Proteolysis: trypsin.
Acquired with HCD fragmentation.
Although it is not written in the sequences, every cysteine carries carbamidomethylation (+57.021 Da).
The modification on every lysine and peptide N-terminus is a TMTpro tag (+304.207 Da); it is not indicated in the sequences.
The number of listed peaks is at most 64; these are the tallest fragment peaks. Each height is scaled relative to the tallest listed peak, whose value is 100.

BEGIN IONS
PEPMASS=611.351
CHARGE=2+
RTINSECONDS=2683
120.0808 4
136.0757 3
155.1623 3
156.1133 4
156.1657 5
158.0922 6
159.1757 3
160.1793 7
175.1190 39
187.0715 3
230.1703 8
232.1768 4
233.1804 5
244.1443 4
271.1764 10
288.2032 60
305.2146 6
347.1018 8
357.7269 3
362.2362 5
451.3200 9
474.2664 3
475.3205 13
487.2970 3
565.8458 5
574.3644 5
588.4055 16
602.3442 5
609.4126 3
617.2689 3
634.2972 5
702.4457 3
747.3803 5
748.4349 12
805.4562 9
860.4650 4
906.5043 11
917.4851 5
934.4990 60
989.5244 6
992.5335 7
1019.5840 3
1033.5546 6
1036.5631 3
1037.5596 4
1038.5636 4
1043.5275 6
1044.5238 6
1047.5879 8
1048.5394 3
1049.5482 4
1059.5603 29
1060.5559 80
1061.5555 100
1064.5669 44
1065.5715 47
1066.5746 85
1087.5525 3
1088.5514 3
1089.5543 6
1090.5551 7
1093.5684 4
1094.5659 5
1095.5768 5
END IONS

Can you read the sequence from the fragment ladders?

The uncharged mass of the precursor at m/z 611.351 (2+) is 1220.687 Da.

y ladder from the C-terminus, baseline water + proton = 19.018:
y1 175.1190: +156.1012 = R
y2 288.2032: +113.0842 = L/I
y 474.2664: +186.0632 = a gap, perhaps W, or A + D, or E + G
y 634.2972: +160.0308 = C(+57.02)
y 747.3803: +113.0831 = L/I
y 860.4650: +113.0847 = L/I
From the last y ion up to MH+: 361.23 = G with the terminal +304.21

In the b series, reading runs from the N-terminus and begins at a proton (1.007):
b1 362.2362: +361.2289 = G with the terminal +304.21
b2 475.3205: +113.0843 = L/I
b3 588.4055: +113.0850 = L/I
b4 748.4349: +160.0294 = C(+57.02)
b5 805.4562: +57.0213 = G
b6 934.4990: +129.0428 = E
b7 1047.5879: +113.0889 = L/I
Gap between the last b ion and the whole peptide (MH+, less water): 156.10 = R

Sequence matched: GLLCGEIR (theoretical mass 1220.687 Da). These steps cannot tell L from I.

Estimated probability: 99%
Identified fragments: 158.0922 y1-NH3, 175.1190 y1, 271.1764 y2-NH3, 288.2032 y2, 305.2146 cleaved tag, 347.1018 internal-CGE, 362.2362 b1, 474.2664 y4, 475.3205 b2, 588.4055 b3, 602.3442 precursor-H2O^2, 617.2689 y5-NH3, 634.2972 y5, 747.3803 y6, 748.4349 b4, 805.4562 b5, 860.4650 y7, 906.5043 a6, 934.4990 b6, 1019.5840 a7, 1047.5879 b7